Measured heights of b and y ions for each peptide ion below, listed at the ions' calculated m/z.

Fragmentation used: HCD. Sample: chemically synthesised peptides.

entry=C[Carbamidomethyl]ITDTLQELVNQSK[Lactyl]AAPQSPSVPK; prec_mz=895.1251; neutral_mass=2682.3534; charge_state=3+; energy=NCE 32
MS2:
147.11 : 3369 "y1+"
244.17 : 10000 "y2+"
375.17 : 180 "b3+"
491.27 : 490 "y10++"
527.32 : 1033 "y5+"
614.35 : 838 "y6+"
742.41 : 268 "y7+"
839.46 : 5469 "y8+"
910.50 : 3179 "y9+"
981.54 : 1678 "y10+"
1074.51 : 1007 "b9+"

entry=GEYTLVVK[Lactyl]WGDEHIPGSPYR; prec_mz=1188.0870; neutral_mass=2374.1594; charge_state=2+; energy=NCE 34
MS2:
175.12 : 2018 "y1+"
187.07 : 534 "b2+"
338.18 : 535 "y2+"
350.13 : 729 "b3+"
435.24 : 878 "y3+"
451.18 : 1181 "b4+"
522.27 : 418 "y4+"
564.27 : 811 "b5+"
663.33 : 787 "b6+"
676.34 : 10000 "y6+"
789.43 : 1082 "y7+"
926.48 : 1246 "y8+"
1055.53 : 2174 "y9+"
1170.55 : 464 "y10+"
1227.58 : 2622 "y11+"
1413.65 : 3938 "y12+"
1613.77 : 2487 "y13+"
1712.84 : 1730 "y14+"
1811.91 : 543 "y15+"

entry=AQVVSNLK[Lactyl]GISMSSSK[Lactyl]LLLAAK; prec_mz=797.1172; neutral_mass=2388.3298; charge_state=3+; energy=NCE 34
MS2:
147.11 : 2671 "y1+"
200.10 : 10000 "b2+"
218.15 : 2791 "y2+"
289.19 : 4490 "y3+"
299.17 : 7305 "b3+"
398.24 : 1710 "b4+"
402.27 : 5034 "y4+"
414.78 : 232 "y7++"
456.76 : 313 "b8++"
458.30 : 257 "y8++"
485.27 : 1139 "b5+"
515.36 : 2759 "y5+"
599.31 : 396 "b6+"
628.44 : 2666 "y6+"
712.40 : 2437 "b7+"
828.56 : 1658 "y7+"
912.51 : 1155 "b8+"
915.59 : 2520 "y8+"
969.54 : 1458 "b9+"
1002.62 : 3350 "y9+"
1082.62 : 972 "b10+"
1089.65 : 6660 "y10+"
1169.65 : 285 "b11+"
1220.69 : 2136 "y11+"
1307.72 : 5459 "y12+"
1420.81 : 309 "y13+"
1477.83 : 2279 "y14+"
1561.79 : 323 "b15+"
1677.95 : 468 "y15+"

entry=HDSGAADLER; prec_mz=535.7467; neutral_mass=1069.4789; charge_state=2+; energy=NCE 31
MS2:
175.12 : 5571 "y1+"
253.09 : 10000 "b2+"
270.11 : 239 "b6++"
304.16 : 959 "y2+"
340.13 : 698 "b3+"
397.15 : 586 "b4+"
417.25 : 2461 "y3+"
468.18 : 548 "b5+"
532.27 : 834 "y4+"
539.22 : 488 "b6+"
603.31 : 1115 "y5+"
654.25 : 860 "b7+"
674.35 : 971 "y6+"
731.37 : 1499 "y7+"
767.33 : 309 "b8+"
818.40 : 8198 "y8+"
896.37 : 166 "b9+"
933.43 : 7915 "y9+"

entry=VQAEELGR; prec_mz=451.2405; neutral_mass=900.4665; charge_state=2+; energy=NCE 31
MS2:
175.12 : 4458 "y1+"
228.13 : 3311 "b2+"
232.14 : 1136 "y2+"
237.64 : 34 "y4++"
299.17 : 503 "b3+"
302.16 : 15 "y5++"
337.68 : 25 "y6++"
345.22 : 1351 "y3+"
401.71 : 491 "y7++"
428.21 : 129 "b4+"
474.27 : 1257 "y4+"
603.31 : 1890 "y5+"
674.35 : 10000 "y6+"
802.41 : 1174 "y7+"

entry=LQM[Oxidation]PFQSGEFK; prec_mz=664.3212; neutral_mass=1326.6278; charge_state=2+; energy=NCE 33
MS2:
147.11 : 2073 "y1+"
242.15 : 5991 "b2+"
294.18 : 1659 "y2+"
389.19 : 1335 "b3+"
423.22 : 297 "y3+"
470.23 : 1061 "y8++"
480.25 : 980 "y4+"
543.75 : 817 "y9++"
567.28 : 1967 "y5+"
695.34 : 1187 "y6+"
842.40 : 1285 "y7+"
939.46 : 10000 "y8+"
1086.49 : 2094 "y9+"